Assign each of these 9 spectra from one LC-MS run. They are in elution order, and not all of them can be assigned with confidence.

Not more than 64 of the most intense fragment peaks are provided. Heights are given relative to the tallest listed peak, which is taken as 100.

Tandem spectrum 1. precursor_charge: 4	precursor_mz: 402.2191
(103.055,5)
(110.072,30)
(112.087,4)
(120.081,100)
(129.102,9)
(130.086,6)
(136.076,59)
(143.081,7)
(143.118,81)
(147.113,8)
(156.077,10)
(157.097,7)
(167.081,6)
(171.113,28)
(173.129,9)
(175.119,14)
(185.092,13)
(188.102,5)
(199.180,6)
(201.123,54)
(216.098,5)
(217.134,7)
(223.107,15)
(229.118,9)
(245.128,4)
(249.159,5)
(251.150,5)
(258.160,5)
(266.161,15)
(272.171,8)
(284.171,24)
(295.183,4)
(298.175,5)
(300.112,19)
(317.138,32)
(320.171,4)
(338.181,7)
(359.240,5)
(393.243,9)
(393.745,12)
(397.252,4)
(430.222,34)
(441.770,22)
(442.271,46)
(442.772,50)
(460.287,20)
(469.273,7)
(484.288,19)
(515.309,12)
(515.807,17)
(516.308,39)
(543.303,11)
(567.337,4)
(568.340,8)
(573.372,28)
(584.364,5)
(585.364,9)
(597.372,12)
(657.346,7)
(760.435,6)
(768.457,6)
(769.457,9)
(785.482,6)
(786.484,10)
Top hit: C(+57.02)RLINTSYLSIHK picked at isotope +1 (confidence 99%)
Modifications: carbamidomethylation on C1; Backbone bonds with an ion: 10 of 12; Protein match: Calpain-5 (Capn5, O08688); Taxon: Mus musculus
Peak labels: 110.072: Imm-H, 112.087: Imm-R-NH3, 129.102: y1-H2O, 130.086: y1-NH3, 136.076: Imm-Y, 147.113: y1, 266.161: y2-H2O, 284.171: y2, 300.112: b2-NH3, 317.138: b2, 320.171: b5-H2O++, 338.181: int SIH, 397.252: y3, 430.222: b3, 484.288: y4, 515.309: a4, 516.308: a4 isotope, 543.303: b4, 597.372: y5, 657.346: b5, 760.435: y6

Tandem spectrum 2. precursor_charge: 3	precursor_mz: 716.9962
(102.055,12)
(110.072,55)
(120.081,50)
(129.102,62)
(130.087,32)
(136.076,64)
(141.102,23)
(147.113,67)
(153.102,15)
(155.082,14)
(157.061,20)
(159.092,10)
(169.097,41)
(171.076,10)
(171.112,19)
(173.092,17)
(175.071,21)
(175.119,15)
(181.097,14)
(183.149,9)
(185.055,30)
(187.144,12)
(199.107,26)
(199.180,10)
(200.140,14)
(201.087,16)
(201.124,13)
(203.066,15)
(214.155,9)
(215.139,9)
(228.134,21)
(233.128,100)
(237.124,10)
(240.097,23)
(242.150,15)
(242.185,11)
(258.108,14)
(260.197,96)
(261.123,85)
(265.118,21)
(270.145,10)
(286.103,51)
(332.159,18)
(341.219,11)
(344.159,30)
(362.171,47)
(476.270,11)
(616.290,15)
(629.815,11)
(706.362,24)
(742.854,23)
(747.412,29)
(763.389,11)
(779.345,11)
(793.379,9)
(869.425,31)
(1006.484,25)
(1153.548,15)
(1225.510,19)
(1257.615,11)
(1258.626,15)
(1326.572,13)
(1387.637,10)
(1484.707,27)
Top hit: DSTPYTPAYFHYTETDLK (confidence 99%)
Modifications: none; Precursor error: -0.9 ppm; Backbone bonds with an ion: 10 of 17; Peptide ends: one end was not made by the enzyme
Peak labels: 102.055: Imm-E, 110.072: Imm-H, 120.081: Imm-F, 129.102: y1-H2O, 130.087: y1-NH3, 136.076: Imm-Y, 141.102: int PA-CO, 147.113: y1, 169.097: int PA, 171.112: int TP-CO, 175.071: a2, 181.097: int TP-H2O, 185.055: b2-H2O, 199.107: int TP, 203.066: b2, 233.128: int PY-CO, 237.124: int YT-CO, 242.185: y2-H2O, 260.197: y2, 261.123: int PY, 265.118: int YT, 270.145: int TPA, 286.103: b3-H2O, 332.159: int PAY, 344.159: int TPY-H2O, 362.171: int TPY, 476.270: y4, 616.290: int PAYFH, 706.362: y6, 742.854: y12++, 779.345: int PAYFHY, 793.379: y13++, 869.425: y7, 1006.484: y8, 1153.548: y9, 1484.707: y12

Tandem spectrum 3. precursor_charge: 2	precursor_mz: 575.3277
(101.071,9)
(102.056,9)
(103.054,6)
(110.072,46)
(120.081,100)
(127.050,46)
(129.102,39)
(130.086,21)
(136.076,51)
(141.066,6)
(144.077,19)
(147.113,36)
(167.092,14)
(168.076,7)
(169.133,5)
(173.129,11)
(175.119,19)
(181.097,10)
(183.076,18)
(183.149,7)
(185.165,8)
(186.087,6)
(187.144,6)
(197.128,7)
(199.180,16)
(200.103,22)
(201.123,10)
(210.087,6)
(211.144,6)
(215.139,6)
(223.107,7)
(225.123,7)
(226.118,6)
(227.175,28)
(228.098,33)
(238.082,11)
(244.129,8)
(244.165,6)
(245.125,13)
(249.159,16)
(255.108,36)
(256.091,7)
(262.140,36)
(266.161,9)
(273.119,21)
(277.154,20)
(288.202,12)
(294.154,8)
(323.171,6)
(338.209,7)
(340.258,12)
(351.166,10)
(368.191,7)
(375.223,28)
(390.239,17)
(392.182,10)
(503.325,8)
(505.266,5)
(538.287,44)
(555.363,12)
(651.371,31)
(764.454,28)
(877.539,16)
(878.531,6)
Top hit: (+57.02)-NTLIIYLDK (confidence 70%)
Peak labels: 129.102: y1-H2O, 130.086: y1-NH3, 136.076: Imm-Y, 144.077: a1, 147.113: y1, 244.129: y2-H2O, 245.125: a2, 255.108: b2-H2O, 256.091: b2-NH3, 262.140: y2, 273.119: b2, 340.258: int LII, 368.191: b3-H2O, 375.223: y3, 390.239: int IIY, 392.182: int YLD, 503.325: int LIIY, 505.266: int IYLD, 538.287: y4, 651.371: y5, 764.454: y6, 877.539: y7

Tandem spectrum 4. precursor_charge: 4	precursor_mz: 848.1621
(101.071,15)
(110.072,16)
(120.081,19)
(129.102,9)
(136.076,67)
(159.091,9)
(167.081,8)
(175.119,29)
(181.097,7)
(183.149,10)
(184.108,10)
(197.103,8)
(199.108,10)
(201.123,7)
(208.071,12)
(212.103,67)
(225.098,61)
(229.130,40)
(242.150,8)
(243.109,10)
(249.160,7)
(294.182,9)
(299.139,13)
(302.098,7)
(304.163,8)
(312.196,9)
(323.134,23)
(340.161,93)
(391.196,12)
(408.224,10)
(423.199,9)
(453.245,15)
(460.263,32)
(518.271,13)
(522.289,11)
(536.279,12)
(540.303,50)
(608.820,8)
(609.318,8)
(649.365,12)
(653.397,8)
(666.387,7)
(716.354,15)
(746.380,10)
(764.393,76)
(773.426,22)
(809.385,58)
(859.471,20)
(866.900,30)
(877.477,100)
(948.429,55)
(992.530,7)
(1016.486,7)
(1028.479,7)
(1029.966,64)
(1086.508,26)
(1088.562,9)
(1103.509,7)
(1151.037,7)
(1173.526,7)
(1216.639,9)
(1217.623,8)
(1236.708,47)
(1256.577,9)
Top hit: SHPTILDIPNQLYYDGELQAC(+57.02)ADVVDRER picked at isotope +2 (confidence 90%)
Modifications: carbamidomethylation on C21; Backbone bonds with an ion: 16 of 28; Protein match: Putative helicase MOV-10 (Mov10, P23249); Taxon: Mus musculus
Peak labels: 101.071: Imm-Q, 110.072: Imm-H, 136.076: Imm-Y, 175.119: y1, 181.097: int PT-H2O, 197.103: a2, 199.108: int PT, 212.103: b4++, 225.098: b2, 242.150: int QL, 243.109: int NQ, 302.098: int DGE, 304.163: y2, 340.161: int PNQ, 423.199: b4, 453.245: int IPNQ, 460.263: y3, 518.271: b5-H2O, 536.279: b5, 540.303: int PTILD, 608.820: b11++, 609.318: b11++ isotope, 649.365: b6, 716.354: y12++, 746.380: b7-H2O, 764.393: b7, 773.426: y6, 809.385: y14++, 859.471: b8-H2O, 866.900: y15++, 877.477: b8, 948.429: y16++, 1029.966: y17++, 1086.508: y18++, 1173.526: y10-NH3, 1216.639: b11

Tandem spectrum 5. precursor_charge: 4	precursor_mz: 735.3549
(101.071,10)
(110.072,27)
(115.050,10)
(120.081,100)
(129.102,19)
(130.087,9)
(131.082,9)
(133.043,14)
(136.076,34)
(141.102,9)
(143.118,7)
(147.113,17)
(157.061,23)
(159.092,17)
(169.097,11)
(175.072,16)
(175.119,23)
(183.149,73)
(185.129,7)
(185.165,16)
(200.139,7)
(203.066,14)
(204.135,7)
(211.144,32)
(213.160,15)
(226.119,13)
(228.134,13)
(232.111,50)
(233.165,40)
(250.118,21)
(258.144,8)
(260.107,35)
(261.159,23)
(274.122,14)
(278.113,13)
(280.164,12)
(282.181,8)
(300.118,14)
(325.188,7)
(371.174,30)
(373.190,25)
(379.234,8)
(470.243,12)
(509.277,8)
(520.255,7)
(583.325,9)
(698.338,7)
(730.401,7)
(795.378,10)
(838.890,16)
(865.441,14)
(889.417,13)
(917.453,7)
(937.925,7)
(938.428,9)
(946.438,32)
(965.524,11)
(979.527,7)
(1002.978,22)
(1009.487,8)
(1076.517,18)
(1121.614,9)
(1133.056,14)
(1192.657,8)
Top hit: SDPLC(+57.02)VLFLNTSGHQWYEVERTER picked at isotope +2 (confidence 90%)
Modifications: carbamidomethylation on C5; Backbone bonds with an ion: 11 of 23; Protein match: Copine-3 (Cpne3, Q8BT60); Taxon: Mus musculus
Peak labels: 101.071: Imm-Q, 110.072: Imm-H, 120.081: Imm-F, 133.043: Imm-C(cam), 136.076: Imm-Y, 159.092: Imm-W, 175.072: a2, 175.119: y1, 203.066: b2, 300.118: b3, 371.174: int PLC(+57.02), 373.190: int LC(+57.02)V, 470.243: int PLC(+57.02)V, 520.255: int C(+57.02)VLF, 583.325: int PLC(+57.02)VL, 698.338: y10++, 730.401: int PLC(+57.02)VLF, 795.378: y12++, 838.890: y13++, 889.417: y14++, 937.925: y15-NH3++, 938.428: y15-NH3++ isotope, 946.438: y15++, 1002.978: y16++, 1076.517: y17++, 1133.056: y18++

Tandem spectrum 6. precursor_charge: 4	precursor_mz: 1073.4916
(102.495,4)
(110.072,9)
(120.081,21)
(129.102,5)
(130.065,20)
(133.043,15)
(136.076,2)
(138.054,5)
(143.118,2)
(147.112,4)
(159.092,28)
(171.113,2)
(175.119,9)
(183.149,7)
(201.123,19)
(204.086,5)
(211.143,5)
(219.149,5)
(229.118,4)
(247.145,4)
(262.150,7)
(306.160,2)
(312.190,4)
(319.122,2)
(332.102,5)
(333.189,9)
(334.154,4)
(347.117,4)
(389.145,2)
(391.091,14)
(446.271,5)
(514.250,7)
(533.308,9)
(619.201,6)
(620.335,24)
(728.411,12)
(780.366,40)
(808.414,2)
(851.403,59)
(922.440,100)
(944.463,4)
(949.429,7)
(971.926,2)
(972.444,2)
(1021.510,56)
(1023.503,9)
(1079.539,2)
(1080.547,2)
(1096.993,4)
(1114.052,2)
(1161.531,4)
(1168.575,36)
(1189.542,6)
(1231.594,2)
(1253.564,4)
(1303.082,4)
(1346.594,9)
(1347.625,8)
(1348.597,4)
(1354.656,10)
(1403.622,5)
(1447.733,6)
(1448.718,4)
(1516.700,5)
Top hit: DIC(+57.02)DDPRLFVDGISSHDLHQGQVGNC(+57.02)WFVAAC(+57.02)SSLASR picked at isotope +1 (confidence 75%); else DIC(+57.02)DDPRLFVDGISSHDLHQGQVGN(+0.98)C(+57.02)WFVAAC(+57.02)SSLASR (confidence 20%)
Deamidation and a 13C precursor both add about 1 Da.
Protein match: Calpain-5 (Capn5, O08688); Taxon: Mus musculus
Peak labels for the first candidate: 110.072: Imm-H, 120.081: Imm-F, 133.043: Imm-C(cam), 143.118: int GI-CO, 159.092: Imm-W, 171.113: int GI, 175.119: y1, 201.123: a2, 219.149: int FV-CO, 229.118: b2, 247.145: int FV, 262.150: y2, 306.160: int WF-CO, 319.122: int C(+57.02)W-CO, 332.102: int GNC(+57.02), 333.189: y3, 334.154: int WF, 347.117: int C(+57.02)W, 389.145: b3, 391.091: int C(+57.02)DD, 446.271: y4, 533.308: y5, 619.201: b5, 620.335: y6, 728.411: int PRLFVD, 780.366: y7, 851.403: y8, 922.440: y9, 971.926: b17++, 1021.510: y10, 1096.993: b19++, 1168.575: y11, 1189.542: b21++, 1253.564: b22++, 1346.594: b11, 1354.656: y12, 1403.622: b12, 1516.700: b13

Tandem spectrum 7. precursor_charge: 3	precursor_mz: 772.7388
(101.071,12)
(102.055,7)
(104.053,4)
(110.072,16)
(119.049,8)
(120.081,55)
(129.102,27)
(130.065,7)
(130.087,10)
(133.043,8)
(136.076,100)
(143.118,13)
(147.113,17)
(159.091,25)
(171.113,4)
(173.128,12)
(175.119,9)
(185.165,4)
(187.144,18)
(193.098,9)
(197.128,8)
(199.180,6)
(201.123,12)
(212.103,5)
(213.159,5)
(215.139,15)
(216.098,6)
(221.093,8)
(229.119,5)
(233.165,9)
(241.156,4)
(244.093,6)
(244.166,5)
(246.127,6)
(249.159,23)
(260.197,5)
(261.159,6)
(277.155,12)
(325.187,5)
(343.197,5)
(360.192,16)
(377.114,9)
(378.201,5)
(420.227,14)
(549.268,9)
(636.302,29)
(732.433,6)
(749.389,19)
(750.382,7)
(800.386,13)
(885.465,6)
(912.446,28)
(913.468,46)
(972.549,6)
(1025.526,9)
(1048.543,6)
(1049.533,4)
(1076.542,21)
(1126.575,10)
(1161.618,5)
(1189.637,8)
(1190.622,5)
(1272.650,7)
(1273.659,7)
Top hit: NEADRTLIYITLYISEC(+57.02)LK picked at isotope +1 (confidence 99%)
Modifications: carbamidomethylation on C17; Backbone bonds with an ion: 13 of 18
Peak labels: 102.055: Imm-E, 129.102: y1-H2O, 130.087: y1-NH3, 133.043: Imm-C(cam), 136.076: Imm-Y, 147.113: y1, 173.128: int IS-CO, 187.144: int TL-CO, 197.128: int TL-H2O, 201.123: int IS, 215.139: int TL, 216.098: a2, 244.093: b2, 249.159: int IY-CO, 260.197: y2, 277.155: int IY, 360.192: int YIT-H2O, 377.114: int SEC(+57.02), 378.201: int YIT, 420.227: y3, 549.268: y4, 636.302: y5, 749.389: y6, 800.386: b7, 912.446: y7, 913.468: b8, 1025.526: y8, 1048.543: a9, 1076.542: b9, 1126.575: y9, 1161.618: a10, 1189.637: b10, 1272.650: b11-H2O, 1273.659: b11-NH3

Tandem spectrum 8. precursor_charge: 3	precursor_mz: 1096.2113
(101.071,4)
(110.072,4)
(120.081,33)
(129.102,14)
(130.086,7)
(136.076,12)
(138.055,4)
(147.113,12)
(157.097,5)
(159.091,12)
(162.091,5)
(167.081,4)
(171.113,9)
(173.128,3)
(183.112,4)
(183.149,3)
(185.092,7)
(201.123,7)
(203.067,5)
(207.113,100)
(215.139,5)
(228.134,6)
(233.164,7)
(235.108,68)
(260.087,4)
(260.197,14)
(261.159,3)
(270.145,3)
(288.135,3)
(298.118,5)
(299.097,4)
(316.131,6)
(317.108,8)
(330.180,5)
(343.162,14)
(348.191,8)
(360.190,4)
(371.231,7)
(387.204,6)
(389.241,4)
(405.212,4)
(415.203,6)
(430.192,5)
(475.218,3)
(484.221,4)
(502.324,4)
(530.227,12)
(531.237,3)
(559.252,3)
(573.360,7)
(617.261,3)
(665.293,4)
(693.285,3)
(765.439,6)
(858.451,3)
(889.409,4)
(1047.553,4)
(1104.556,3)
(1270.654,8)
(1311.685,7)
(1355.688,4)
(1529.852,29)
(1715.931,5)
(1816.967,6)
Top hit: SFLGGDSPSMVDYLTWPWFQRLEALELK picked at isotope +1 (confidence 90%)
Modifications: none; Backbone bonds with an ion: 12 of 27; Protein match: Glutathione S-transferase omega-1 (Gsto1, O09131); Taxon: Mus musculus
Peak labels: 101.071: Imm-Q, 120.081: Imm-F, 129.102: y1-H2O, 130.086: y1-NH3, 136.076: Imm-Y, 147.113: y1, 157.097: int SP-CO, 159.091: Imm-W, 167.081: int SP-H2O, 171.113: int LG, 185.092: int SP, 203.067: int DS, 207.113: a2, 215.139: int LT, 228.134: int LGG, 233.164: int FL-CO, 235.108: b2, 260.087: int GDS, 260.197: y2, 261.159: int FL, 288.135: int TW, 316.131: int PSM, 317.108: int GGDS, 330.180: b3-H2O, 343.162: int LGGD, 348.191: b3, 371.231: y3-H2O, 387.204: b4-H2O, 389.241: y3, 405.212: b4, 415.203: int PSMV, 502.324: y4, 530.227: int PSMVD, 559.252: b6-H2O, 573.360: y5, 765.439: y12++, 858.451: y13++, 1311.685: y21++, 1529.852: y12, 1715.931: y13, 1816.967: y14

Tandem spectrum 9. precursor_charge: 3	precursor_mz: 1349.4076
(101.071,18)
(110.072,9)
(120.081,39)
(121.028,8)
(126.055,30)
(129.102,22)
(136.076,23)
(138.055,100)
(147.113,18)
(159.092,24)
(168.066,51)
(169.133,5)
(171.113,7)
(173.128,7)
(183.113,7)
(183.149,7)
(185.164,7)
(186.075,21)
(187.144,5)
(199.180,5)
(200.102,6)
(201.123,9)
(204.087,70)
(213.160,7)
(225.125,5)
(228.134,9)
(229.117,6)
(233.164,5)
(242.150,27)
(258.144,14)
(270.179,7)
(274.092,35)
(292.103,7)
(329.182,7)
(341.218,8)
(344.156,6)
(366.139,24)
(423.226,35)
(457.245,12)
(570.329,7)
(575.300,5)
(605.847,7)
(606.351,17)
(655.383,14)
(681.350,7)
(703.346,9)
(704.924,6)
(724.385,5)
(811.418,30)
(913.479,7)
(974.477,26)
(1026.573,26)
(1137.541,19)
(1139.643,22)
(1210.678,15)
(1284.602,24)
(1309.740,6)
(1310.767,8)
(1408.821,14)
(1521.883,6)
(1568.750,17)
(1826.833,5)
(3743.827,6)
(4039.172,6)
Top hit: SPAYRQPILIAVVLQLSQQLSGINAVFYYSTSIFEK picked at isotope +2 (confidence 85%)
Modifications: none; Backbone bonds with an ion: 17 of 35
Peak labels: 101.071: Imm-Q, 120.081: Imm-F, 129.102: y1-H2O, 136.076: Imm-Y, 147.113: y1, 228.134: a3, 258.144: y2-H2O, 270.179: int AVV, 329.182: int QLS, 341.218: int VLQ, 344.156: int SQQ, 423.226: y3, 457.245: b8++, 570.329: b10++, 575.300: b5, 605.847: b11++, 606.351: b11++ isotope, 655.383: b12++, 703.346: b6, 704.924: b13++, 724.385: y6, 811.418: y7, 913.479: b8, 974.477: y8, 1026.573: b9, 1137.541: y9, 1139.643: b10, 1210.678: b11, 1284.602: y10, 1309.740: b12, 1408.821: b13, 1521.883: b14, 1568.750: y13

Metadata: Species in the dataset: Homo sapiens and Mus musculus. Proteolysis: trypsin. Fragmentation technique: HCD.